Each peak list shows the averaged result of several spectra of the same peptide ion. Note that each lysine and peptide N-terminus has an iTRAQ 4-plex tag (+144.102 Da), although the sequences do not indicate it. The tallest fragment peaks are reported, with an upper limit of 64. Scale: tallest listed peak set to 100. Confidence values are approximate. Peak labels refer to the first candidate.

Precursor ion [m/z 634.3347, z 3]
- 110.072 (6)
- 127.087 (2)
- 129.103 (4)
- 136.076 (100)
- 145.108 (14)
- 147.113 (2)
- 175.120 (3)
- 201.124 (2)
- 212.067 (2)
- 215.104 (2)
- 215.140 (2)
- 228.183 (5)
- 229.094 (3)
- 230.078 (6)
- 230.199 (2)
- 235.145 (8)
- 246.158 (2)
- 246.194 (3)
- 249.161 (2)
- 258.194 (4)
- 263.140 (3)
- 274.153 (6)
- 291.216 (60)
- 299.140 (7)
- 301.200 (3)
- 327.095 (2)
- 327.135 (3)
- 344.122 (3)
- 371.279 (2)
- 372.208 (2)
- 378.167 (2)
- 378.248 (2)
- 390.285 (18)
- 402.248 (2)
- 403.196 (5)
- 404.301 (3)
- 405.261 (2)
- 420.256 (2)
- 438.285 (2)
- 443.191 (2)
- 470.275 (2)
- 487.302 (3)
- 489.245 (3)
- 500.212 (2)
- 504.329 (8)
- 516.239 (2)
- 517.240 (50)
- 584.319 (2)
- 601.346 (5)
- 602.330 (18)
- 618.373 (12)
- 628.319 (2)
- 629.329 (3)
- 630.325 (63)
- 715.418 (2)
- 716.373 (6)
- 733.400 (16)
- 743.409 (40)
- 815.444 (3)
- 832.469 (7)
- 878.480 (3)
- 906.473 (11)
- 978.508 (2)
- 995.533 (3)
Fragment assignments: y1 = 291.216; y2 = 390.285; y3 = 504.329; y4 = 618.373; y5 = 733.400; y6 = 832.469; y7 = 995.533; b1 = 274.153; b2 = 403.196; b3 = 517.240; b4 = 630.325; b5 = 743.409; b6 = 906.473; y3-NH3 = 487.302; y4-NH3 = 601.346; y5-NH3 = 716.373; y6-NH3 = 815.444; y7-NH3 = 978.508; b3-NH3 = 500.212; a1 = 246.158; a3 = 489.245; a4 = 602.330; a5 = 715.418; a6 = 878.480; internal VD = 215.104; internal NN = 229.094; internal DN = 230.078; internal YV-CO = 235.145; internal YV = 263.140; internal YY-CO = 299.140; internal YY = 327.135; internal DNN = 344.122; internal YVD = 378.167; internal VDNN = 443.191; immonium Y = 136.076; cleaved tag = 145.108
Hits:
1. EENILYYVDNNVK: 0.99
Explained intensity: 88% | Residues the ladder does not order: none

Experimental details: Sample: Plasmodium falciparum. Fragmentation = HCD.